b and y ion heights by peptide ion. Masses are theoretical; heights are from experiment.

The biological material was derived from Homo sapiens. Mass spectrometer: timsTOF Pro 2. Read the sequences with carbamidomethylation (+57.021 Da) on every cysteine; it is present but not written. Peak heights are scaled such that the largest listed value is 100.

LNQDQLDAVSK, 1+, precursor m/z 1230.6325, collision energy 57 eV
471.220   100 b4
404.250   95 y4
760.420   81 y7
632.361   77 y6
827.389   70 b7
599.278   55 b5
712.362   45 b6
519.277   42 y5
234.145   38 y2
898.427   38 b8
997.495   31 b9
875.447   19 y8
356.193   17 b3

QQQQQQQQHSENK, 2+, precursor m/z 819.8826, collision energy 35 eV
614.289   100 y5
385.183   61 b3
742.348   57 y6
477.230   48 y4
513.242   48 b4

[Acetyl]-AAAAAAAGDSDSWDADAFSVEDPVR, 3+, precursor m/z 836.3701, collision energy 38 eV
398.203   100 b5
256.129   96 b3
615.310   51 y5
327.166   40 b4
469.241   35 b6
371.240   31 y3
486.267   30 y4
540.278   29 b7
510.261   26 y9²⁺
714.378   21 y6
1090.972   21 y21²⁺
1205.580   21 y11
898.392   19 y16²⁺
1019.935   18 y19²⁺
797.363   17 y14²⁺
597.299   14 b8
1134.543   13 y10
948.479   12 y8
984.416   10 y18²⁺
799.358   6 b10
801.410   6 y7
712.326   5 b9
1019.516   5 y9
1320.607   5 y12

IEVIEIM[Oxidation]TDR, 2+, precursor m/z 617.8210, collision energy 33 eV
893.440   100 y7
342.202   86 b3
243.134   82 b2
538.229   59 y4
455.286   51 b4
651.313   50 y5
780.356   50 y6
992.508   32 y8
391.194   28 y3
1121.551   27 y9
584.329   18 b5

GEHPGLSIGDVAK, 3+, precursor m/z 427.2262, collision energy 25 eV
678.321   100 b7
324.130   86 b3
591.289   83 b6
689.383   71 y7
489.267   68 y5
478.204   64 b5
218.150   62 y2
602.351   62 y6
963.453   54 b10
317.218   51 y3
432.245   49 y4
859.488   44 y9
421.183   30 b4
956.541   13 y10

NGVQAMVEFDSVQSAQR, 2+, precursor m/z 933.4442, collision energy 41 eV
470.236   100 b5
271.140   41 b3
589.305   41 y5
700.345   36 b7
461.247   29 y4
601.276   29 b6
1037.501   27 y9
890.433   27 y8
374.215   23 y3
775.406   23 y7
688.374   22 y6
399.199   21 b4
829.387   15 b8
976.456   15 b9
303.178   13 y2
1265.612   12 y11
1166.544   10 y10
1396.653   7 y12
1467.690   7 y13
1277.583   3 b12
1405.642   3 b13
1595.748   3 y14

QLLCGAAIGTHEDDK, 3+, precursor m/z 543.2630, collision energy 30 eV
637.278   100 y12²⁺
801.337   93 y7
741.338   70 b14²⁺
528.751   53 y10²⁺
262.140   48 y2
985.458   41 y9
643.268   37 y5
744.316   33 y6
515.265   32 b4
693.820   32 y13²⁺
401.172   31 y7²⁺
506.209   29 y4
457.714   28 y8²⁺
355.234   28 b3
914.421   28 y8
322.138   26 y5²⁺
242.150   25 b2
557.262   23 y11²⁺
377.167   21 y3
372.662   20 y6²⁺
1113.517   19 y11
493.233   18 y9²⁺
643.323   18 b6
1273.548   14 y12
626.311   13 b12²⁺
714.360   11 b7
750.362   10 y14²⁺
1056.496   9 y10
572.286   6 b5
827.444   5 b8
561.790   5 b11²⁺

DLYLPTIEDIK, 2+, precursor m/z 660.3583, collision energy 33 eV
392.182   100 b3
815.451   79 y7
816.450   79 b7
229.118   38 b2
504.266   37 y4
928.535   37 y8
505.266   16 b4
1091.598   16 y9
718.398   15 y6

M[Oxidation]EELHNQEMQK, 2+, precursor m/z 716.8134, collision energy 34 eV
656.271   100 b5
275.171   80 y2
1027.415   76 b8
406.212   70 y3
898.372   70 b7
914.415   70 y7
277.085   65 b2
406.128   61 b3
777.356   56 y6
519.212   48 b4
1158.455   39 b9
770.314   26 b6
663.313   20 y5
1027.499   19 y8

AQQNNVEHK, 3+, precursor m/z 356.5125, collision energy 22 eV
328.162   100 b3
556.247   75 b5
413.214   68 y3
434.717   63 y7²⁺
512.283   62 y4
626.326   35 y5
284.172   32 y2
740.369   17 y6
442.204   15 b4

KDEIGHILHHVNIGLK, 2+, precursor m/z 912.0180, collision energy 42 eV
373.172   100 b3
543.277   72 b5
680.336   61 b6
793.420   56 b7
1180.622   52 b10
544.345   34 y5
486.256   20 b4
780.473   17 y7
917.532   17 y8
1043.563   16 b9

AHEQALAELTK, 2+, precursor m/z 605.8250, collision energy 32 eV
561.324   100 y5
209.103   76 b2
674.408   66 y6
361.245   36 y3
721.363   34 b7
537.242   32 b5
745.445   32 y7
850.405   26 b8
466.204   25 b4
650.326   24 b6
338.146   23 b3
490.287   19 y4
1002.547   19 y9
248.160   16 y2
1064.537   15 b10
873.504   14 y8
963.489   13 b9

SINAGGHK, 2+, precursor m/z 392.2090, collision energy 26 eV
583.295   100 y6
469.252   69 y5
284.172   48 y2
398.215   38 y4
341.193   23 y3
696.379   12 y7
500.246   10 b6